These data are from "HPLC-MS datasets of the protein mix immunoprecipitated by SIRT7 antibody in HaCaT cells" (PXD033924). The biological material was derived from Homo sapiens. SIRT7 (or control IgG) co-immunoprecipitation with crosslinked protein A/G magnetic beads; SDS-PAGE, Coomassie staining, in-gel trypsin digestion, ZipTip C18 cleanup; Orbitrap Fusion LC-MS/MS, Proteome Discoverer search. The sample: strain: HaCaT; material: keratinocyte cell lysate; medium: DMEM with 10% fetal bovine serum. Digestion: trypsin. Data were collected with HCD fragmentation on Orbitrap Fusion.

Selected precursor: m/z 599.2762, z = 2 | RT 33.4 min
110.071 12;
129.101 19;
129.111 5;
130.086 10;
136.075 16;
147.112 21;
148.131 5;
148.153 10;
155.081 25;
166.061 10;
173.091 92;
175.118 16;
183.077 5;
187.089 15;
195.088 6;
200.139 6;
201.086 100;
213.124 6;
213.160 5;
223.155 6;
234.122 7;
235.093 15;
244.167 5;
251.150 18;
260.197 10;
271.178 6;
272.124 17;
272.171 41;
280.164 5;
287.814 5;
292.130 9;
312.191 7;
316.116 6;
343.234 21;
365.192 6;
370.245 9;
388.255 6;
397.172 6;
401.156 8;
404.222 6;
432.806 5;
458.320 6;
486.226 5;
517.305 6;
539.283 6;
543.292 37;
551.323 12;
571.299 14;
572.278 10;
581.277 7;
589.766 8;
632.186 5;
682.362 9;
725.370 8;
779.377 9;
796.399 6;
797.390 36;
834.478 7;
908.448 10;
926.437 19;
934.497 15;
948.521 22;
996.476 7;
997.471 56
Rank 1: AEAES[Formyl]MYQIK, fairly confident, 90%
Backbone bonds with an ion: 8 of 9 | Species: Homo sapiens | Observed mass: 1196.538 Da | Stretches of unproven order: A1-E2
Peak annotations: y1-H2O (129.101), y1-NH3 (130.086), imm(Y) (136.075), y1 (147.112), a2 (173.091), b2-H2O (183.077), b2 (201.086), y2 (260.197), b3 (272.124), int(YQ) (292.130), int(AES[Formyl]) (316.116), y3-H2O (370.245), y3 (388.255), y4 (551.323), y5 (682.362), y6-H2O (779.377), y6 (797.390), y7 (926.437), y8 (997.471)